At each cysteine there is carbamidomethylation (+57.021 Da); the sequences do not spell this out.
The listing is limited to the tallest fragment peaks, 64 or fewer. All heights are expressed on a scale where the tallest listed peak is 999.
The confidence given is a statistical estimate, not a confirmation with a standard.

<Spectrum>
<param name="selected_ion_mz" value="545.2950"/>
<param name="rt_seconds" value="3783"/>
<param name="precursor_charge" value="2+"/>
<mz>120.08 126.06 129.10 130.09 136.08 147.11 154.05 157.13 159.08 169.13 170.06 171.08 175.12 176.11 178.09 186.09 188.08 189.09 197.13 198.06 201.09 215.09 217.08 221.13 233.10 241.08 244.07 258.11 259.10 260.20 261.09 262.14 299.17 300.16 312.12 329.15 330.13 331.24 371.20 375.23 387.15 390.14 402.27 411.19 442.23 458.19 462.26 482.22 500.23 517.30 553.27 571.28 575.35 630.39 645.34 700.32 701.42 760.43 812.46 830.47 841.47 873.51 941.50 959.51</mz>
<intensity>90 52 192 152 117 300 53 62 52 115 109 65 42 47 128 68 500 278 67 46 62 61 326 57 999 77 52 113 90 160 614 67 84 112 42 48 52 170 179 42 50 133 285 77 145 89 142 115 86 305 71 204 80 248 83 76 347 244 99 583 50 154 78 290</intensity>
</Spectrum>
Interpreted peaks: 147.11 is y1, 262.14 is y2, 375.23 is y3, 462.26 is y4, 575.35 is y5, 760.43 is y7, 873.51 is y8, 217.08 is b2, 129.10 is y1-18, 130.09 is y1-17, 189.09 is a2
Best hit: SEIGQISLDK
Match confidence: 0.99
Competing matches: nothing close
Mods: none
Formula: C46H80N12O18
Monoisotopic mass: 1088.5714 Da
Matched intensity: 20%
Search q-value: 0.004
Probably co-isolated: MEEALDAAIK, 2+, precursor 545.78. Ions: 260.20 is y2, 261.09 is b2, 331.24 is y3, 390.14 is b3, 402.27 is y4, 517.30 is y5, 630.39 is y6, 701.42 is y7, 830.47 is y8, 959.51 is y9

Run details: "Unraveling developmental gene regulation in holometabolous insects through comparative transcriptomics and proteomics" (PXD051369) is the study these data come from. Species sampled: Bombyx mori. Recorded for this sample: material: whole animal; time: egg, freshly laid (white); stage: egg. Proteins were proteolysed with trypsin. The spectra come from Orbitrap Exploris 480, and fragmentation was by HCD.